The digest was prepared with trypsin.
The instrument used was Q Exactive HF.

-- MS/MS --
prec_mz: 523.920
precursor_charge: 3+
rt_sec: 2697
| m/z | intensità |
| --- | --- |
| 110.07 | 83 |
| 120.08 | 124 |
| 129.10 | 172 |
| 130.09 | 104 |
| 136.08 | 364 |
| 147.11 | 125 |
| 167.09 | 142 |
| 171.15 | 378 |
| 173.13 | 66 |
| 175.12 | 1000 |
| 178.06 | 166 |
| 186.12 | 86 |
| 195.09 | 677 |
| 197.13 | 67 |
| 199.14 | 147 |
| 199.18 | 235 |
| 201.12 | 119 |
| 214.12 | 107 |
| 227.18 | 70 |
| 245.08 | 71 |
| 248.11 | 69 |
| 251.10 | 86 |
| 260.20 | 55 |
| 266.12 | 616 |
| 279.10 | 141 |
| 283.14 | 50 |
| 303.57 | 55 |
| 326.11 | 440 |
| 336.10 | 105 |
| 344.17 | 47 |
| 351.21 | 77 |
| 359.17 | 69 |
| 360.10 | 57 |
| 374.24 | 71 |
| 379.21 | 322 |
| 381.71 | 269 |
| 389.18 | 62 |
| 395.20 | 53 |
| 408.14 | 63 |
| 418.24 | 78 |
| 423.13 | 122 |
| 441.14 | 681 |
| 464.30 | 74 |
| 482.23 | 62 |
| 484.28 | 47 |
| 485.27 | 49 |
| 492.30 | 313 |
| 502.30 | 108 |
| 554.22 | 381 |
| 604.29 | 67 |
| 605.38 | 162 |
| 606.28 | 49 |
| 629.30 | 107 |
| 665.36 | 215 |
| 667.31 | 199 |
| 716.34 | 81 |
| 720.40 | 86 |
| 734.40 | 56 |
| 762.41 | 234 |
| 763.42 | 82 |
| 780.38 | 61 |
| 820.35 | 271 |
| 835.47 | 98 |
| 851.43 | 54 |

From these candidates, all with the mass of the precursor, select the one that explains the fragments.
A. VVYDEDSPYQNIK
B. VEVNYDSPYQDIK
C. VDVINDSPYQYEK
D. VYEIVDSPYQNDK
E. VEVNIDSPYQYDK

Option A: VVYDEDSPYQNIK. Matched b and y fragment ions: 8 for A, 2 for B, 1 for C, 2 for D and 2 for E.

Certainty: confident, 99%
Annotated peaks:
y1 147.11
y2 260.20
y3 374.24
y4 502.30
y5 665.36
y6 762.41
y6 2+ 381.71
b2 199.14
y1-H2O 129.10
y1-NH3 130.09
y4-H2O 484.28
y4-NH3 485.27
a2 171.15
internal DED 360.10
internal PYQ 389.18
internal YDE 408.14
Y immonium 136.08